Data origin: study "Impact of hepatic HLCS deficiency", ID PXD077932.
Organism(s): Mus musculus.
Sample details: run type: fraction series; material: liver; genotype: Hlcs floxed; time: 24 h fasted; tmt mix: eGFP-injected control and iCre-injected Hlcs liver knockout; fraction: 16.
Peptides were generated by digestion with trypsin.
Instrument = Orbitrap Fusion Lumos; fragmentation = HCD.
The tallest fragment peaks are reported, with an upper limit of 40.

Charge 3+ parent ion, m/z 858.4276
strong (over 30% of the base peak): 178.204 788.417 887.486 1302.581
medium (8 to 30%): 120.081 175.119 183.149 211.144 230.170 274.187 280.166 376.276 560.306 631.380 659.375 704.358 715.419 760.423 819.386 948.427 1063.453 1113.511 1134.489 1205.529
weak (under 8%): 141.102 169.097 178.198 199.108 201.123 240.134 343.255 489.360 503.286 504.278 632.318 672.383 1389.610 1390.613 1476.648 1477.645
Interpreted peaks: y1 +R = 175.12 | y2 +V = 274.19 | y4 +TE = 504.28 | y6 +AE = 704.36 | y7 +D = 819.39 | y8 +E = 948.43 | y9 +D = 1063.45 | y10 +A = 1134.49 | y11 +A = 1205.53 | y12 +P = 1302.58 | y13 +S = 1389.61 | y14 +S = 1476.65 | b1 +(tmt)-L = 343.26 | b2 +C(cam) = 503.29 | b3 +G = 560.31 | b4 +V = 659.38 | b5 +E = 788.42 | b6 +V = 887.49 | a4 = 631.38 | a5 = 760.42 | int PA-CO = 141.10 | int PA = 169.10 | int PL-CO = 183.15 | int LS = 201.12 | int PL = 211.14 | int PAA = 240.13 | cleaved tag = 230.17 | y13 M+1 = 1390.61 | y14 M+1 = 1477.65
Peptide call: (tmt)-LC(cam)GVEVPLSSPAADEDAETEVR 99%
Modified residues: a TMT 6/10/11-plex tag on the N-terminus and carbamidomethylation on C2
Elemental formula: C105[13C]4H178N27[15N]O41S
Calculated mass: 2572.2530 Da
Mass error: +3.1 ppm
Explained intensity: 79%
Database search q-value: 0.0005
Protein: Sphingosine-1-phosphate phosphatase 1 (Sgpp1, Q9JI99)
Taxon: Mus musculus